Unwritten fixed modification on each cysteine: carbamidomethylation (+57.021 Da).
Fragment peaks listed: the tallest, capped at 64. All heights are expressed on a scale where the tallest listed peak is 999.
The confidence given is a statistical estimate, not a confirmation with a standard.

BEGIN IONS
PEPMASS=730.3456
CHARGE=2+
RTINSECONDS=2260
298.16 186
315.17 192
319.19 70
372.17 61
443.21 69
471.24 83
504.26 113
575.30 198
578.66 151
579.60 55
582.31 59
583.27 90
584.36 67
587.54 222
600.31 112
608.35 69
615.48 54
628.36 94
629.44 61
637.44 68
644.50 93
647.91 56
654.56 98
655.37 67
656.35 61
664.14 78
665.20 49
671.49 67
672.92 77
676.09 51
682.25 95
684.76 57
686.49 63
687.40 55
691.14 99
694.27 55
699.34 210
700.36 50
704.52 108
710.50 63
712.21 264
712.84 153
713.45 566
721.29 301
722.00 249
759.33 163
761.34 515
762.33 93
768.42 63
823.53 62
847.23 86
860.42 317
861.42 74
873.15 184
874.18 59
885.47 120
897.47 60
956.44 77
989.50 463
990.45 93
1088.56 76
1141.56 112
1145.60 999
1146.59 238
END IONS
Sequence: WQGVEVGEAGQGKD, probability 99%
Formula: C62H94N18O23; Calculated mass: 1458.6739 Da; Cleavages seen: 9 of 13; Source protein: Basement membrane-specific heparan sulfate proteoglycan core protein (HSPG2, P98160); Measured neutral mass: 1458.677 Da; Specificity: one end was not made by the enzyme; Order taken from the database: G7-E8, G10-Q11, G12-D14
Peak annotations:
1145.60,y12
761.34,y8
989.50,y10
860.42,y9
721.29,precursor-H2O(2+)
1146.59,y12 isotope
699.34,b6
575.30,y6
315.17,b2
298.16,b2-NH3
885.47,b8
504.26,y5
1141.56,b11
600.31,b5
682.25,b6-NH3
628.36,y13-H2O(2+)
990.45,y10 isotope
762.33,y8 isotope
583.27,b5-NH3
471.24,b4
956.44,b9
1088.56,y11
861.42,y9 isotope
319.19,y3
443.21,a4
637.44,y13(2+)
671.49,a6
372.17,b3
582.31,b5-H2O
700.36,b6 isotope

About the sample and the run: The specimen is from Homo sapiens. Sample details: method: Orbitrap Fusion Lumos, chymotrypsin digest, CID. For digestion, chymotrypsin was used. Fragmented using CID. Low-resolution MS/MS; allow 0.5 m/z on fragment masses.